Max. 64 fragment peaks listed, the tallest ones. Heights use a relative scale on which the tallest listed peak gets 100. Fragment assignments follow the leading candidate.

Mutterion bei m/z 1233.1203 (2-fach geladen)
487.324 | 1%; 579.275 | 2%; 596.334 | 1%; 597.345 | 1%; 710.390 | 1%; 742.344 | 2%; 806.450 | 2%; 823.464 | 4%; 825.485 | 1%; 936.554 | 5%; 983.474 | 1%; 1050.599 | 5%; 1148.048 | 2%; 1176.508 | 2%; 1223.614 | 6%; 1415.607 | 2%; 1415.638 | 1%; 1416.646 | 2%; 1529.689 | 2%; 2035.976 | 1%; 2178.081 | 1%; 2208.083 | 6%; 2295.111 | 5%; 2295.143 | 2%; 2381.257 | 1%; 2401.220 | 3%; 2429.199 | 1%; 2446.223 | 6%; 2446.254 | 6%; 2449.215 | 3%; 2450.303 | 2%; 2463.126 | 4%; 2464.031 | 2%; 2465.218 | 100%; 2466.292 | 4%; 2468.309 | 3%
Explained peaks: y5+ (579.275) | y6+ +Y (742.344) | y10+ (1176.508) | y13+ +PAA (1415.638) | y14+ +N (1529.689) | y20+ (2208.083) | y21+ +S (2295.111) | y21++ (1148.048) | b6+ (596.334) | b7+ +N (710.390) | b8+ +I (823.464) | b9+ +I (936.554) | b10+ +N (1050.599) | y18-NH3++ (983.474) | b8-NH3+ (806.450) | p+ (2465.218) | y13+ isotope (1416.646)
Suggested sequence: VASPQLNIINPAAGM(+15.99)MVYDTTSR, probability 45% / VASPQLNIINPAAGMM(+15.99)VYDTTSR, probability 45%
Positional isomers that this scan does not fully resolve.
Measured neutral mass: 2464.226 Da

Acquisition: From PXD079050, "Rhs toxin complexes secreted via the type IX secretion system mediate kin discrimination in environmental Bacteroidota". The sample was prepared from Chryseobacterium nematophagum. Experimental condition: material: culture supernatant (secreted proteins); genotype: wild type; time: overnight culture; extract: TCA precipitation. Proteolytic enzyme: trypsin. The instrument was timsTOF HT.